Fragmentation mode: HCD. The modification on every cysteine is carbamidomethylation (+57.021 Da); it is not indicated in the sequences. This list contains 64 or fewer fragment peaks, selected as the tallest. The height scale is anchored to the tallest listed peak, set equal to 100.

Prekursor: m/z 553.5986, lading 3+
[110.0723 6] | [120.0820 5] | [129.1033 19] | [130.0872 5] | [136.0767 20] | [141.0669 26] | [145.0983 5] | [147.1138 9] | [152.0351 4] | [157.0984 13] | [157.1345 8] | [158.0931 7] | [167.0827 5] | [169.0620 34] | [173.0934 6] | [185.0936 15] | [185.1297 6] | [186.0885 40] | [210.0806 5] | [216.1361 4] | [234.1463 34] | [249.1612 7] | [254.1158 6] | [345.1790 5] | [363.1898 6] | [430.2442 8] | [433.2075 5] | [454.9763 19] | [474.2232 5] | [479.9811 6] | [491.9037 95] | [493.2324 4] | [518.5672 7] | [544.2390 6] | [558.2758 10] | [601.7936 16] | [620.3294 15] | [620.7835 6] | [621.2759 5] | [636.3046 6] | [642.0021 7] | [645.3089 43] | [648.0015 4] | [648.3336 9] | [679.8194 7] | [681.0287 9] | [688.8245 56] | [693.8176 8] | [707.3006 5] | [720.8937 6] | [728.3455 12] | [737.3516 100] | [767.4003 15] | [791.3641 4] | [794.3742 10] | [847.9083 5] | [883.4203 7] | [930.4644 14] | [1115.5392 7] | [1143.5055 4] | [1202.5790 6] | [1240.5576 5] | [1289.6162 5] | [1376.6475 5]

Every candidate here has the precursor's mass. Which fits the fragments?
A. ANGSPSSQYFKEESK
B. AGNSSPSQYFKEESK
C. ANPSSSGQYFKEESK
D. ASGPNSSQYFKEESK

ANPSSSGQYFKEESK (C).

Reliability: very strong, 99%
Fragment annotation:
ion	m/z
y13++	737.3516
y13+++	491.9037
y12++	688.8245
y11++	645.3089
b2+	186.0885
b2-NH3+	169.0620
y2+	234.1463
imm(Y)	136.0767
y1-H2O+	129.1033
y10++	601.7936
y6+	767.4003
int PS	185.0936
y5+	620.3294
y7+	930.4644
int PS-CO	157.0984
y13-H2O++	728.3455
y9++	558.2758
y14++	794.3742
y1+	147.1138
a2+	158.0931
y9+	1115.5392
y12-H2O++	679.8194
y3+	363.1898
b6+	544.2390
y10+	1202.5790
y3-H2O++	173.0934
y11-H2O++	636.3046
y1-NH3+	130.0872
imm(F)	120.0820
y3-H2O+	345.1790
y11+	1289.6162
y12+	1376.6475
y4-H2O+	474.2232
int PS-H2O	167.0827
y2-H2O+	216.1361